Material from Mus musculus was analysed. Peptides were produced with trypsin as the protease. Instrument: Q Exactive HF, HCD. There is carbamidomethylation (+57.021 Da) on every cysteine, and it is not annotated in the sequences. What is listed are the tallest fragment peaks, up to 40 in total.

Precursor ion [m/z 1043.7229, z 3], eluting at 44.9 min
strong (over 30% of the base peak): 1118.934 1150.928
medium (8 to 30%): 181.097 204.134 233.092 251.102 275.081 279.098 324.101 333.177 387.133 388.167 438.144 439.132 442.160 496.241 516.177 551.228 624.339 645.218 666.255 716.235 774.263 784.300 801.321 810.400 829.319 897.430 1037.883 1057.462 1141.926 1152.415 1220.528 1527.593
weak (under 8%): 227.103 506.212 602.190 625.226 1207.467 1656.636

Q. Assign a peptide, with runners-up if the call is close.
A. YDYCNIPECEEECM(+15.99)YCSGEKYEGK
Match confidence: 99%

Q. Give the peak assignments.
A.
mz,ion
204.13,y2
227.10,int PE
251.10,a2
275.08,int CN
279.10,b2
324.10,int YC
333.18,y3
387.13,int PEC
388.17,int CNI
438.14,int YCN
439.13,int DYC
442.16,b3
496.24,y4
516.18,int PECE
551.23,int YCNI
602.19,b4
624.34,y5
645.22,int PECEE
716.24,b5
774.26,int PECEEE
801.32,a6
810.40,y7
829.32,b6
897.43,y8
1037.88,y16^2
1057.46,y9
1118.93,y18-CH4SO^2
1141.93,y18-H2O^2
1150.93,y18^2
1207.47,y19^2
1220.53,y10
1527.59,y12
1656.64,y13

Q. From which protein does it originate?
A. Plasminogen (Plg, P20918), residues 173 to 196.

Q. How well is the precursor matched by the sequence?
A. The calculated m/z comes out at 1043.7236, for an error of -0.7 ppm.